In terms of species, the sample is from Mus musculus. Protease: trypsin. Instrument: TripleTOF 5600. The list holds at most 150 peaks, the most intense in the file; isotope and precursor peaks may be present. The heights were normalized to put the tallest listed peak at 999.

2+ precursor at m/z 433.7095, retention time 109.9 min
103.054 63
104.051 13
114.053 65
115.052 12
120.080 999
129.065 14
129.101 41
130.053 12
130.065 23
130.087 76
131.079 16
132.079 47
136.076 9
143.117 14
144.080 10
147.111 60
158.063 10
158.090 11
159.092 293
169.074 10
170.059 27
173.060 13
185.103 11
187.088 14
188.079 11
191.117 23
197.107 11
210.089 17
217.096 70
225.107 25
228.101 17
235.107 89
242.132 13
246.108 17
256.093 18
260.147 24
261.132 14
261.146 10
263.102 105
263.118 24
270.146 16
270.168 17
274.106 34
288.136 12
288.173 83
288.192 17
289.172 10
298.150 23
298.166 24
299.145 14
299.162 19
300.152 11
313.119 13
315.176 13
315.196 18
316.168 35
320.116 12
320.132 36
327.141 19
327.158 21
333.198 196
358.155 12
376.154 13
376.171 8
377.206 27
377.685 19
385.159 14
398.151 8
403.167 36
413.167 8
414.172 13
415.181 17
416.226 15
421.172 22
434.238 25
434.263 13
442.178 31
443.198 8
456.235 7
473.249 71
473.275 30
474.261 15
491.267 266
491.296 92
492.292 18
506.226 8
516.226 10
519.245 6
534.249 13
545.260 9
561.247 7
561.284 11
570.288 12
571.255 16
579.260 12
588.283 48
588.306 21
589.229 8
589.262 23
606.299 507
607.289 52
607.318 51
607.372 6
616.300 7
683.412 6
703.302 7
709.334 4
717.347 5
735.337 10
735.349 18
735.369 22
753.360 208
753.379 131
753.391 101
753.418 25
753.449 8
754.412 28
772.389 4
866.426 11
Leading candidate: (+42.01)-AFDGTWK 99%
Molecular formula: C41H55N9O12 | Calculated monoisotopic mass: 865.3970 Da | Explained intensity: 65% | From protein: Fatty acid-binding protein, intestinal (Fabp2, P55050) | Observed mass: 865.404 Da
Peak assignments: 147.111 is y(1) +K; 333.198 is y(2) +W; 491.267 is y(4) +GT; 606.299 is y(5) +D; 753.360 is y(6) +F; 114.053 is b(1) +(+42.01)-A; 261.132 is b(2) +F; 376.154 is b(3) +D; 129.101 is y(1)-H2O; 130.087 is y(1)-NH3; 316.168 is y(2)-NH3; 416.226 is y(3)-H2O; 473.249 is y(4)-H2O; 588.283 is y(5)-H2O; 589.262 is y(5)-NH3; 735.349 is y(6)-H2O; 358.155 is b(3)-H2O; 415.181 is b(4)-H2O; 516.226 is b(5)-H2O; 173.060 is internal DG; 235.107 is internal FD-CO; 256.093 is internal DGT-H2O; 260.147 is internal TW-CO; 263.102 is internal FD; 274.106 is internal DGT; 288.136 is internal TW; 320.132 is internal FDG; 421.172 is internal FDGT; 120.080 is imm(F); 159.092 is imm(W); 261.146 is internal TW-CO+i; 474.261 is y(4)-H2O+i